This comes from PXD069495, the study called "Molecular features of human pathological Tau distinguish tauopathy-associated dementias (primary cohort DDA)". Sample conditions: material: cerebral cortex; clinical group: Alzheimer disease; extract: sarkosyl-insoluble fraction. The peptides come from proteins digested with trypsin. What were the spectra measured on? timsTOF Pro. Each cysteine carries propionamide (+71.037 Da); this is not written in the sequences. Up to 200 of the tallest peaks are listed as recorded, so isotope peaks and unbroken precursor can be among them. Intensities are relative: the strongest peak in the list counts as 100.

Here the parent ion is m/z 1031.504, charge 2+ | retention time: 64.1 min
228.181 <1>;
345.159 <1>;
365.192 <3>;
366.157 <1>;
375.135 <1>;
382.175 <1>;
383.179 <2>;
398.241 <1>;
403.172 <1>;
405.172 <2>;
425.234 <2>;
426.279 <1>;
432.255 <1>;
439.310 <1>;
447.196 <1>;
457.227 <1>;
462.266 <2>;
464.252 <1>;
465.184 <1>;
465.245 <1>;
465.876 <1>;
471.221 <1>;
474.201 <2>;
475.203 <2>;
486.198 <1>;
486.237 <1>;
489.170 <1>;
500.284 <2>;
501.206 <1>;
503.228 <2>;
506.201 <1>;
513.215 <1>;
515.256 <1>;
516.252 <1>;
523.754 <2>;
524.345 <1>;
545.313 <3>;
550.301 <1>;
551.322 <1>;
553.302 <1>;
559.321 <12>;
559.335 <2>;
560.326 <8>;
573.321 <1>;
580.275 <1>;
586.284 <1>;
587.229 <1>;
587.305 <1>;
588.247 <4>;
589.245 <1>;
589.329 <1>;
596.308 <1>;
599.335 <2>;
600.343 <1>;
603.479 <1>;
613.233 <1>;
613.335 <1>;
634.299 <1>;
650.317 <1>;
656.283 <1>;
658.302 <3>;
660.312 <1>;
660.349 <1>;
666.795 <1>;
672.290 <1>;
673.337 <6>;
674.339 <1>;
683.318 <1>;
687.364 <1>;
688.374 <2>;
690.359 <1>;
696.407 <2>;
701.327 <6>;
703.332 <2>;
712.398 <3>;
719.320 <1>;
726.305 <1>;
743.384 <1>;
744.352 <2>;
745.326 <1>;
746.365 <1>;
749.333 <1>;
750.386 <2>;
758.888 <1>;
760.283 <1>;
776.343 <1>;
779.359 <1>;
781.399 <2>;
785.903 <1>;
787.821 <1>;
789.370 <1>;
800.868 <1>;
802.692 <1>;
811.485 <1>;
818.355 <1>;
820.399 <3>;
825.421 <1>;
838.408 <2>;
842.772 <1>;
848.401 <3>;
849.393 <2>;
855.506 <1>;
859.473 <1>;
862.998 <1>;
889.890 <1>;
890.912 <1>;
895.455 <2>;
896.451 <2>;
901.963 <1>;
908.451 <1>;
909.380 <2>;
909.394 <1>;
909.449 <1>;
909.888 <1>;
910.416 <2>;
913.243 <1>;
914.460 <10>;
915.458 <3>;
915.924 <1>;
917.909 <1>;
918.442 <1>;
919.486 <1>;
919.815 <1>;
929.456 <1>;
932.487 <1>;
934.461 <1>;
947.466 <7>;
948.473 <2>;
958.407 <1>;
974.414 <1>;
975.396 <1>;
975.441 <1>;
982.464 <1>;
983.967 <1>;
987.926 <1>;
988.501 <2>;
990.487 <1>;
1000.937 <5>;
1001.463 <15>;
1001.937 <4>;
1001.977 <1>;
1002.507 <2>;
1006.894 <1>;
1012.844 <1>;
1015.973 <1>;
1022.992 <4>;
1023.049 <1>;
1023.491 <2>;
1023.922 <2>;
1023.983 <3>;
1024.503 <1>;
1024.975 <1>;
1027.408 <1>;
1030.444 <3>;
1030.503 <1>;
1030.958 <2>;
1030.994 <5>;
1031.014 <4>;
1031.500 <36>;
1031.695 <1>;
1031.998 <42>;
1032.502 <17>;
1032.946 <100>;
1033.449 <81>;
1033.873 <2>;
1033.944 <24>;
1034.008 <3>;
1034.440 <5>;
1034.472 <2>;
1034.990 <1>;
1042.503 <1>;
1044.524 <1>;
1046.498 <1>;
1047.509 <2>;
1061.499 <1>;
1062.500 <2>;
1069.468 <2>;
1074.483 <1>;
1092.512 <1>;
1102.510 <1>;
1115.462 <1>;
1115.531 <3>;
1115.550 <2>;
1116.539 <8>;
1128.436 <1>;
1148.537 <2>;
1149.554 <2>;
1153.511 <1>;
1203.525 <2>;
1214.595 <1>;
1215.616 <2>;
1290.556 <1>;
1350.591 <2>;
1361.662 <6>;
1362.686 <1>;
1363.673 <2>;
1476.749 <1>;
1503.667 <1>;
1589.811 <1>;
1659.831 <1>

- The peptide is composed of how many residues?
  Its length is 19 residues.

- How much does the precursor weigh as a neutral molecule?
  By the relation M = (m/z − 1.00728) × 2, M is 2060.993 Da.

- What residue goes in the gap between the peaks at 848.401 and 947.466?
  The spacing comes out at 99.065. That corresponds to valine (V), residue mass 99.068.

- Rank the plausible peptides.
  1) VCEAGGLFVNSPEEPSLSR	99%

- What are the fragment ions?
  y4 462.266, y5 559.321, y6 688.374, y8 914.460, y10 1115.531, y11 1214.595, y12 1361.662, y16 1659.831, b4 474.201, b6 588.247, b7 701.327, b8 848.401, b9 947.466, b10 1061.499, b11 1148.537, b14 1503.667, y8-18 896.451, y15-18^2 785.903, b5-18 513.215, b7-18 683.318, b9-18 929.456, a7 673.337, a8 820.399, precursor-17^2 1022.992, precursor^2 1031.500, int. CEA 375.135, y5+i 560.326, b6+i 589.245, a7+i 674.339, y8+i 915.458, b9+i 948.473, precursor-17^2+i 1023.491, precursor^2+i 1031.998, precursor^2+2i 1032.502, b10+i 1062.500